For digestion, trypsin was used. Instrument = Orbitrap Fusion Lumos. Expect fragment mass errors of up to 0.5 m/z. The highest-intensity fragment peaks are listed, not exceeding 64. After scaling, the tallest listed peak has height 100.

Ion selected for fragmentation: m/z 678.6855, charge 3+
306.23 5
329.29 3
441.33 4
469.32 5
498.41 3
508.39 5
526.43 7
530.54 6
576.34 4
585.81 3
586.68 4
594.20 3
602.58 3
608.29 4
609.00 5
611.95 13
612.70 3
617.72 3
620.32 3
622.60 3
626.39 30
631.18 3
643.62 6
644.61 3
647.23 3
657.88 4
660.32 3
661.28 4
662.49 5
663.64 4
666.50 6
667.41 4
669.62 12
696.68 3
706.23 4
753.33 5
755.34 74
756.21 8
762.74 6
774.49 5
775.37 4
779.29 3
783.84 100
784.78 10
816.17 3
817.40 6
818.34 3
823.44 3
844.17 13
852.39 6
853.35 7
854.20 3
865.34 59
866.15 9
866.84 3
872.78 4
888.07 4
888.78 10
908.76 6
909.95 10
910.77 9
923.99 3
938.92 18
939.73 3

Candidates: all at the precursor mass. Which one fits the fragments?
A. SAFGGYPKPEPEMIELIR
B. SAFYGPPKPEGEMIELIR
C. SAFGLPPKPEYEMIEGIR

Choice B, SAFYGPPKPEGEMIELIR. Totals of matched b and y ions: 10 for A, 17 for B and 4 for C.

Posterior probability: 99%
What each peak is:
m/z 530.54: y4
m/z 643.62: y5
m/z 755.34: y13^2
m/z 783.84: y14^2
m/z 865.34: y15^2
m/z 938.92: y16^2
m/z 626.39: y16^3
m/z 306.23: b3
m/z 469.32: b4
m/z 526.43: b5
m/z 644.61: y5 M+1